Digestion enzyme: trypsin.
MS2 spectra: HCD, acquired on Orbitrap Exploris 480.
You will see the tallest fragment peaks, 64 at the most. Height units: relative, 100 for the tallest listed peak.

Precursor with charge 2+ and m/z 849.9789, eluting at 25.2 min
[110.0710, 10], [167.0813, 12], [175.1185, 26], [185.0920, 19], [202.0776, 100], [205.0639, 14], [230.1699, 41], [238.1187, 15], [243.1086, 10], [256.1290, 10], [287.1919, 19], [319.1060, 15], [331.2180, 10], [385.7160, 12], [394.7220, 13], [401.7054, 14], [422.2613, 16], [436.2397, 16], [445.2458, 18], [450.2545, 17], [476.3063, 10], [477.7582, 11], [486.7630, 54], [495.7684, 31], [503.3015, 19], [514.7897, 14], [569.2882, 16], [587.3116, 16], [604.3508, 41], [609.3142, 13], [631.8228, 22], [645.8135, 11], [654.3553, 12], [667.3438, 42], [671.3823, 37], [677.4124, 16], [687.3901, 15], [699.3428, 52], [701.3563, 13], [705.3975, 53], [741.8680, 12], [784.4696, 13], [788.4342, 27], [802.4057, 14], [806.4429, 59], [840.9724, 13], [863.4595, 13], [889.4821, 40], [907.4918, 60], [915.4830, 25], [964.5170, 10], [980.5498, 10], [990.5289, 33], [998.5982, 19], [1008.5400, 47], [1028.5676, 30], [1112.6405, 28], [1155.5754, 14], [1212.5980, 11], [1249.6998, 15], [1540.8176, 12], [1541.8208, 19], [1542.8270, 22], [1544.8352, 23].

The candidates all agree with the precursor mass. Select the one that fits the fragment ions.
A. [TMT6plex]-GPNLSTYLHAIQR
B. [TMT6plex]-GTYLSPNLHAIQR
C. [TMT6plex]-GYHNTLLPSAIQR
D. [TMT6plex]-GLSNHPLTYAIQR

Choice C ([TMT6plex]-GYHNTLLPSAIQR).

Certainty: 99%
Assigned peaks:
* 110.07 = imm H
* 175.12 = y1
* 230.17 = whole tag
* 238.12 = int. PSA-H2O
* 256.13 = int. PSA
* 287.19 = b1
* 422.26 = a2
* 450.25 = b2
* 514.79 = b7^2
* 587.31 = b3
* 654.36 = y6-NH3
* 671.38 = y6
* 701.36 = b4
* 784.47 = y7
* 802.41 = b5
* 840.97 = precursor-H2O^2
* 915.48 = b6
* 998.60 = y9
* 1028.57 = b7
* 1112.64 = y10
* 1249.70 = y11